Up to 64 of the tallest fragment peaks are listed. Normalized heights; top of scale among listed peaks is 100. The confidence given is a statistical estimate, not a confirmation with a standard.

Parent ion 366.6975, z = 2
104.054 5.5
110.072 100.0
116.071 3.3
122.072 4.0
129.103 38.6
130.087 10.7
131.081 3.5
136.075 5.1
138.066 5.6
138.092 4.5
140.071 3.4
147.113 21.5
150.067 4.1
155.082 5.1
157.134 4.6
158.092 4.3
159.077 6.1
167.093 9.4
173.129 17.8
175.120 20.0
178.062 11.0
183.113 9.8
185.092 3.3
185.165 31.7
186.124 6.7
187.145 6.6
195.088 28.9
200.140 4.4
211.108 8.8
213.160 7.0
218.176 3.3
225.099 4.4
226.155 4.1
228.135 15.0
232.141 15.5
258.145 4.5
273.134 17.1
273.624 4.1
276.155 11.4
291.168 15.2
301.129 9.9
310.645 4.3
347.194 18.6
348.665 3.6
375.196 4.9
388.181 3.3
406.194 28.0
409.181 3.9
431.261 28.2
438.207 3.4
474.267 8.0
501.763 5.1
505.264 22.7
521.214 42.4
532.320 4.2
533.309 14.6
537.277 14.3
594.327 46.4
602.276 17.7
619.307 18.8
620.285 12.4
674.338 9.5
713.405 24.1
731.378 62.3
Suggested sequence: LNVN(deam)GSK (confidence 99%)
Calculated monoisotopic mass: 731.3814 Da | Explained intensity: 26% | Protein match: Adapter protein MecA 1 (mecA, P37958) | Species: Bacillus subtilis | Measured neutral mass: 731.380 Da | Order not fixed by the main ion series: G5-S6
Fragment ions:
ion	m/z
y1-H2O	129.103
y4-NH3^2	195.088
y4	406.194
y5	505.264
y1	147.113
y6	619.307
y6-NH3	602.276
y3	291.168
b2	228.135
y1-NH3	130.087
b2-NH3	211.108
a2	200.140
y4-H2O	388.181

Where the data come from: The biological material was derived from Bacillus subtilis subsp. subtilis str. 168. The protease used was trypsin. The instrument used was Q Exactive.